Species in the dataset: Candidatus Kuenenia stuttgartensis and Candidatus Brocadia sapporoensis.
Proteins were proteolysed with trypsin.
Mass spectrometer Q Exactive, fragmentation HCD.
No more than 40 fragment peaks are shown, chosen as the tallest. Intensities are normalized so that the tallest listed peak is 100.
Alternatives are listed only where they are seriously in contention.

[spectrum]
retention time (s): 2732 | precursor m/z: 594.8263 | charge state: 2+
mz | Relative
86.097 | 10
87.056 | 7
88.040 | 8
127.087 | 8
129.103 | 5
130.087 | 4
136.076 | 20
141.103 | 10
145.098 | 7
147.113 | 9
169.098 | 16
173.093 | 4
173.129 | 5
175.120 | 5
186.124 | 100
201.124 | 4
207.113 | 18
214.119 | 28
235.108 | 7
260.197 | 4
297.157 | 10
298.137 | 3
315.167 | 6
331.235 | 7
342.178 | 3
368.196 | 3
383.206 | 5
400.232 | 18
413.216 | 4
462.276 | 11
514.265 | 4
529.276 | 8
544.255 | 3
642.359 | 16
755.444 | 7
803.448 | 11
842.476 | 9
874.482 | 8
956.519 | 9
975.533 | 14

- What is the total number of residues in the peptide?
  12 residues long.

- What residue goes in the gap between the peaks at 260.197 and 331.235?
  gap=71.038; residue=alanine (A); residue mass=71.037

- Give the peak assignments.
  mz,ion
147.113,y(1) +K
260.197,y(2) +L
331.235,y(3) +A
462.276,y(4) +M
803.448,y(8)
874.482,y(9) +A
975.533,y(10) +T
214.119,b(2) +NV
315.167,b(3) +T
514.265,b(6) +AGA
129.103,y(1)-H2O
130.087,y(1)-NH3
297.157,b(3)-H2O
368.196,b(4)-H2O
87.056,a(1)
186.124,a(2)
145.098,TA-CO internal
173.093,TA internal
173.129,VT-CO internal
201.124,VT internal
342.178,GANV internal
86.097,immonium L/I

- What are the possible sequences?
  1. NVTAGANVMALK | 99%
Probable second peptide in the scan: AYNSLLEPQR (2+, m/z 595.81): y(1) 175.120, b(2) 235.108, y(3) 400.232, y(4) 529.276, y(5) 642.359, y(6) 755.444, y(7) 842.476, y(8) 956.519